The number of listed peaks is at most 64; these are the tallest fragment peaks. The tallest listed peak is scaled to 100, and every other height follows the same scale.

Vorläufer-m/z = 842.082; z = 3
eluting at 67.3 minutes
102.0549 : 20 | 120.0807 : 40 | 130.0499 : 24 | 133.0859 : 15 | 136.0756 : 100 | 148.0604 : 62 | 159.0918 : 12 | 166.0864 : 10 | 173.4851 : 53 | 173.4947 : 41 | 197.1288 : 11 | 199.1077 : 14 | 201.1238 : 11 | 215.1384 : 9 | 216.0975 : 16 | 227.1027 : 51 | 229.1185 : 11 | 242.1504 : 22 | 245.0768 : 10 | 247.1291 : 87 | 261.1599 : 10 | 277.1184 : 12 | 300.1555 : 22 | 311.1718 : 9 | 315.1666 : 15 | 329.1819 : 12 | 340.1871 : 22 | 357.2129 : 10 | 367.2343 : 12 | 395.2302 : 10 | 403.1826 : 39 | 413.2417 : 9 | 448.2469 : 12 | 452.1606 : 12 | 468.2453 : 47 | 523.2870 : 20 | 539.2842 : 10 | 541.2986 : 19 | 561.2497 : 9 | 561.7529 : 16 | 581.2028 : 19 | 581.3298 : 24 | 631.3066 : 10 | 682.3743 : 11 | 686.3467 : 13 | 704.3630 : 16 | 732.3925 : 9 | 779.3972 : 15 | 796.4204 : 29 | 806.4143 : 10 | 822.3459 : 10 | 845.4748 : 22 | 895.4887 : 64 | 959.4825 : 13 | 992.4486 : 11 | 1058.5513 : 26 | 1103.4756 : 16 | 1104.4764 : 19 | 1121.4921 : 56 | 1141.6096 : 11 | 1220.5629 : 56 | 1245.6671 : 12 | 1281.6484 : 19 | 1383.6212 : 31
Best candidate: EGILQYC[+57.0215]QEVYPELQITNVVE
Est. probability: 0.99
Chemical formula: C112H174N26O38S
Protein match: Amyloid-beta precursor protein (APP, P05067)
Taxon: Homo sapiens
Precursor neutral mass: 2523.224 Da
Order taken from the database: E1-I3, C7-Q8, P12-V19
Matched peaks:
102.0549  a1+
130.0499  y1-H2O+
136.0756  Y immonium
148.0604  y1+
197.1288  internal-IT-H2O
199.1077  internal-PE-CO
215.1384  internal-IT
216.0975  internal-TN
227.1027  internal-PE
229.1185  y2-H2O+
242.1504  internal-LQ
247.1291  y2+
300.1555  b3+
311.1718  internal-ITN-H2O
315.1666  internal-TNV
329.1819  internal-ITN
340.1871  internal-PEL
395.2302  b4-H2O+
413.2417  b4+
452.1606  internal-QYC[+57.0215]
468.2453  internal-PELQ
523.2870  b5-H2O+
541.2986  b5+
581.2028  internal-YC[+57.0215]QE
581.3298  internal-PELQI
682.3743  internal-PELQIT
686.3467  b6-H2O+
704.3630  b6+
992.4486  b8+
1103.4756  b9-H2O+
1104.4764  b9-NH3+
1121.4921  b9+
1141.6096  y10+
1220.5629  b10+
1383.6212  b11+

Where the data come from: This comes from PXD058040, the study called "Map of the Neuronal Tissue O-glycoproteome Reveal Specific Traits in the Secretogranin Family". Sampled organism(s): Homo sapiens. Digestion of the proteins employed trypsin. Setup: Orbitrap Fusion, HCD.